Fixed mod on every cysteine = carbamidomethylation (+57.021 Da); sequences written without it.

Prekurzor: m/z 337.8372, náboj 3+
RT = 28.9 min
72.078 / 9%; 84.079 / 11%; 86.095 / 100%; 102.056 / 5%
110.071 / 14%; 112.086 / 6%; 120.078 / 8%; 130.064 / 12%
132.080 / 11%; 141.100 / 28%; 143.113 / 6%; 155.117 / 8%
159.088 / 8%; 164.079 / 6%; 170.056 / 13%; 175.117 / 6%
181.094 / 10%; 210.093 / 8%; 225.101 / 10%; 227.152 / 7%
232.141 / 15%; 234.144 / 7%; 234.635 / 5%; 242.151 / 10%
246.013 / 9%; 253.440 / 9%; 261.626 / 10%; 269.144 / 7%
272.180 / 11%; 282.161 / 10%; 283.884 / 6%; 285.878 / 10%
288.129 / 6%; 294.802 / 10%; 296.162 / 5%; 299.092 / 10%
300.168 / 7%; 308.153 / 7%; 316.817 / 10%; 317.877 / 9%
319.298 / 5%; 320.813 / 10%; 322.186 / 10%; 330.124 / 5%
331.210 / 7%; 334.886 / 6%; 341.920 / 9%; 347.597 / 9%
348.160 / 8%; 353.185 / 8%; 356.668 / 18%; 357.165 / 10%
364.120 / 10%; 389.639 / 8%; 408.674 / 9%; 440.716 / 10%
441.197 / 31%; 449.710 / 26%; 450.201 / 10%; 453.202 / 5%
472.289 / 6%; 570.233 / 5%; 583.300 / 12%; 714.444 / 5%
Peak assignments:
imm V 72.078
imm L/I 86.095
imm H 110.071
imm R-NH3 112.086
imm W 159.088
y1 175.117
y2 232.141
y4²⁺ 234.635
a2 272.180
b2-H2O 282.161
b2 300.168
y3 331.210
y6-NH3²⁺ 348.160
y6²⁺ 356.668
y7-NH3²⁺ 441.197
y7²⁺ 449.710
y5 583.300
Proposed sequence: LWEN(deam)HVGR
ID confidence: 98%
Formula: C45H66N14O13 | Calculated monoisotopic mass: 1010.4934 Da | Bond coverage: 7 of 7 | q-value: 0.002 | Measured neutral mass: 1010.490 Da | Residues the ladder does not order: none

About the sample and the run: This sample is of Haloferax mediterranei ATCC 33500 origin. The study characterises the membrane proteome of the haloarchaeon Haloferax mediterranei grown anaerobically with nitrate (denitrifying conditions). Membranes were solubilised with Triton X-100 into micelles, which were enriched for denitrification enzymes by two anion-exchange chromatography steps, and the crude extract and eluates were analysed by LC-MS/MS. Digestion enzyme: trypsin. Spectra were acquired by CID fragmentation.